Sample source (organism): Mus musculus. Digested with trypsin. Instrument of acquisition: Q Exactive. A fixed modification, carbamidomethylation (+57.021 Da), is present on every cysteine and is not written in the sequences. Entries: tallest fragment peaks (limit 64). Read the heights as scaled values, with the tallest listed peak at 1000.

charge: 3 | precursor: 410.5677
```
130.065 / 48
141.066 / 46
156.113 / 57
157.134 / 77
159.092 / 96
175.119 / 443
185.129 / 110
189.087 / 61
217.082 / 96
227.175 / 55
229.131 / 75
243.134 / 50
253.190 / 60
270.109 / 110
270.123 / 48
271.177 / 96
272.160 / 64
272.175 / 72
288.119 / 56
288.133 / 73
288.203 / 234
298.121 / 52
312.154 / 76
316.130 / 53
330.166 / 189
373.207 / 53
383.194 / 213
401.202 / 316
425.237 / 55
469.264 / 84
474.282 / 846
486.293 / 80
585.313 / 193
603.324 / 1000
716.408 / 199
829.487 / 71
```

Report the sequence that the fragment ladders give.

From precursor m/z 410.5677 and charge 3+, the neutral mass comes to 1228.681 Da.

The y series goes from the C-terminus, and its starting value is water plus a proton (19.018):
y1 175.119: +156.101 = R
y2 288.203: +113.084 = L/I
y3 474.282: +186.079 = W
y4 603.324: +129.042 = E
y5 716.408: +113.084 = L/I
y6 829.487: +113.079 = L/I
What remains between the final y ion and the whole peptide (MH+)? 400.20 = residues not identified by this step

b series | from N-terminus | start H+ (1.007):
b2 185.129: +184.122 = possibly A + L/I
b3 272.160: +87.031 = S
b4 401.202: +129.042 = E

So far the sequence reads [184.122 Da]SELLEWLR, with masses in place of the unread parts. L = Leu or Ile.

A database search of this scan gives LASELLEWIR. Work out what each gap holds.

LA weighs 184.121, for the gap of 184.122.
Peptide mass: 1228.682 Da (calculated).

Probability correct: 0.99
Fragment assignments: 175.119 -> y1+ +R; 288.203 -> y2+ +I; 474.282 -> y3+ +W; 603.324 -> y4+ +E; 716.408 -> y5+ +L; 829.487 -> y6+ +L; 185.129 -> b2+ +LA; 272.160 -> b3+ +S; 401.202 -> b4+ +E; 271.177 -> y2-NH3+; 229.131 -> y3-NH3++; 585.313 -> y4-H2O+; 383.194 -> b4-H2O+; 157.134 -> a2+; 373.207 -> a4+; 189.087 -> internal SE-CO; 217.082 -> internal SE; 227.175 -> internal LL; 243.134 -> internal EL; 270.109 -> internal ASE-H2O; 288.119 -> internal ASE; 288.133 -> internal EW-CO; 298.121 -> internal EW-H2O; 312.154 -> internal SEL-H2O; 316.130 -> internal EW; 330.166 -> internal SEL; 159.092 -> imm(W)